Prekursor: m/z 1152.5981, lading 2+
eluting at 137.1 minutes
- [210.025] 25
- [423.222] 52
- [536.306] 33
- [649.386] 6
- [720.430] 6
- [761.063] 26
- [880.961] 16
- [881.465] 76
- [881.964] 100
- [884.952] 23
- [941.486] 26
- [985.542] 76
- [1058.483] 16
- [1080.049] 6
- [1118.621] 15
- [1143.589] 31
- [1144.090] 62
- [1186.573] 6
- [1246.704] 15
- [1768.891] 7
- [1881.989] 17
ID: YTGTEQQHLKGNNIALIFEK
Reliability: highly likely, 90%
PTMs: none | Theoretical neutral mass: 2303.1910 Da | Precursor error: -4.1 ppm | Backbone bonds with an ion: 6 of 19 | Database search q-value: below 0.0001 | Species: Pseudomonas putida | Measured neutral mass: 2303.182 Da
Interpreted peaks:
- 423.222: y3
- 536.306: y4
- 649.386: y5
- 720.430: y6
- 884.952: b16++
- 941.486: b17++
- 1058.483: b9
- 1118.621: y10
- 1143.589: prec-H2O++
- 1144.090: prec-NH3++
- 1186.573: b10
- 1246.704: y11
- 1768.891: b16
- 1881.989: b17

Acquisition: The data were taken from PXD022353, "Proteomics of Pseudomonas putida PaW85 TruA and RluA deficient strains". This sample is of Pseudomonas putida KT2440 origin. Conditions of this sample: strain: PaW85 (KT2440 isogenic); material: whole cells; genotype: rluA deletion; medium: M9 glucose + casamino acids; time: mid-log phase. The protein sample was treated with trypsin for digestion. The data come from LTQ Orbitrap XL.